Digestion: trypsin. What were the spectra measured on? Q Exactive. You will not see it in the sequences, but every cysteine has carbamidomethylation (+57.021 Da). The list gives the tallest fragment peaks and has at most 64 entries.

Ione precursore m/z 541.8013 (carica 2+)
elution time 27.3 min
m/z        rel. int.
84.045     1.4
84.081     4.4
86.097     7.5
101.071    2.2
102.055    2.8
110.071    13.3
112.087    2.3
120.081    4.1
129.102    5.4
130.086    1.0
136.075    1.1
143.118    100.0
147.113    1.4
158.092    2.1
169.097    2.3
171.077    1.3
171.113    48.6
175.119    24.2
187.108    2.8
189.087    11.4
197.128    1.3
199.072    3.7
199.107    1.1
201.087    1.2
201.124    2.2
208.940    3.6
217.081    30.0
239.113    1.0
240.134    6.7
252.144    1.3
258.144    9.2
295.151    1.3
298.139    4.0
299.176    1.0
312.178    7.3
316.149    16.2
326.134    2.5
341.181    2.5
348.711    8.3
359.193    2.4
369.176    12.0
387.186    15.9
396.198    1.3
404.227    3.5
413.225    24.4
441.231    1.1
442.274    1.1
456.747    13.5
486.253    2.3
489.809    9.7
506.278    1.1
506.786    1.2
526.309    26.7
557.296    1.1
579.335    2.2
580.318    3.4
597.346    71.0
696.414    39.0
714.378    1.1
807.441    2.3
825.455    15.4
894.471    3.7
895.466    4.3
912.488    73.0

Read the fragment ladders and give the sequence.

Charge 2+ and m/z 541.8013 put the neutral mass of the precursor at 1081.588 Da.

The y ions, taken from the C-terminus, build up from water plus a proton (19.018):
y1 175.119: +156.101 = R
y2 312.178: +137.059 = H
y3 413.225: +101.047 = T
y4 526.309: +113.084 = L/I
y5 597.346: +71.037 = A
y6 696.414: +99.068 = V
y7 825.455: +129.041 = E
y8 912.488: +87.033 = S
Remaining mass between the last y ion and MH+: 170.11 = a mass that would fit A + V, or G + L/I

Stepping through the b ions from the N-terminus, beginning from a proton (1.007):
b2 171.113: +170.106 = a mass that would fit A + V, or G + L/I
b3 258.144: +87.031 = S
b4 387.186: +129.042 = E
b5 486.253: +99.067 = V
b6 557.296: +71.043 = A

The steps fix {170.106}SEVALTHR, where a mass stands for residues that they leave open. Each L may be isoleucine.

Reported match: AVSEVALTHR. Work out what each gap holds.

- AV: calculated 170.106, observed 170.106
The peptide's calculated mass is 1081.588 Da.

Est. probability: 0.99
Matched peaks:
175.119: y1
312.178: y2
413.225: y3
526.309: y4
597.346: y5
299.176: y5^2
696.414: y6
348.711: y6^2
825.455: y7
912.488: y8
456.747: y8^2
506.278: y9^2
171.113: b2
258.144: b3
387.186: b4
486.253: b5
557.296: b6
158.092: y1-NH3
295.151: y2-NH3
396.198: y3-NH3
579.335: y5-H2O
580.318: y5-NH3
807.441: y7-H2O
404.227: y7-H2O^2
894.471: y8-H2O
895.466: y8-NH3
240.134: b3-H2O
369.176: b4-H2O
143.118: a2
359.193: a4
169.097: internal VS-H2O
187.108: internal VS
189.087: internal SE-CO
199.072: internal SE-H2O
217.081: internal SE
239.113: internal TH
298.139: internal VSE-H2O
316.149: internal VSE
84.045: immonium E-H2O
86.097: immonium L/I
102.055: immonium E
110.071: immonium H
112.087: immonium R-NH3